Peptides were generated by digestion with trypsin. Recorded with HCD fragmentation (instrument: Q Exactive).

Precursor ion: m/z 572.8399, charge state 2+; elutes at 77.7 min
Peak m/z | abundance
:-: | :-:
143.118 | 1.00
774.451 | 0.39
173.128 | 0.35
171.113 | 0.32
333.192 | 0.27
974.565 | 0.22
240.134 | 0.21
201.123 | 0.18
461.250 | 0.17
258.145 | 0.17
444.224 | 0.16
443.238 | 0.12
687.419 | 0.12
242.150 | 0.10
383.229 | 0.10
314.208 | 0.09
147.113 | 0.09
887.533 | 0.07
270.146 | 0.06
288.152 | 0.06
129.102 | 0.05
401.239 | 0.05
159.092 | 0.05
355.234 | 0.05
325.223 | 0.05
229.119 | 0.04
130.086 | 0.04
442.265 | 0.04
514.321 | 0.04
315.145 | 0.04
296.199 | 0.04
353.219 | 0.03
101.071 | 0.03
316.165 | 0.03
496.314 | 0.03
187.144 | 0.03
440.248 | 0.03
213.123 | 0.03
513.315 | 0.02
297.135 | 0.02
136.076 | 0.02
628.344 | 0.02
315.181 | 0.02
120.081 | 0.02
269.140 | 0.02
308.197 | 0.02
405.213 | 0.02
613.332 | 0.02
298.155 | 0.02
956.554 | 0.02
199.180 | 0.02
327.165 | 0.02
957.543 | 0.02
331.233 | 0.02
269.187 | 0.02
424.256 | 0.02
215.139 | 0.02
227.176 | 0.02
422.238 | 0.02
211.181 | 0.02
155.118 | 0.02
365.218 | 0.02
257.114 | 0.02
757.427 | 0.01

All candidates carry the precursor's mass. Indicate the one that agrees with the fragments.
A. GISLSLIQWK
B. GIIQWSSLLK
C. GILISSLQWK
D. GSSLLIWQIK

A
In terms of matched b and y ions, the counts are 9 for A, 3 for B, 5 for C and 3 for D.

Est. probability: 0.99
Fragment ions: 101.071 is imm Q, 129.102 is y1-H2O, 130.086 is y1-NH3, 143.118 is a2, 147.113 is y1, 159.092 is imm W, 171.113 is b2, 173.128 is internal IS-CO, 199.180 is internal LI-CO, 201.123 is internal IS, 227.176 is internal LI, 240.134 is b3-H2O, 242.150 is internal IQ, 258.145 is b3, 296.199 is internal ISL-H2O, 314.208 is internal ISL, 315.145 is internal QW, 315.181 is y2-H2O, 316.165 is y2-NH3, 333.192 is y2, 353.219 is b4-H2O, 355.234 is internal LIQ, 401.239 is internal ISLS, 440.248 is b5-H2O, 442.265 is internal SLIQ, 443.238 is y3-H2O, 444.224 is y3-NH3, 461.250 is y3, 687.419 is y5, 757.427 is y6-NH3, 774.451 is y6, 887.533 is y7, 956.554 is y8-H2O, 957.543 is y8-NH3, 974.565 is y8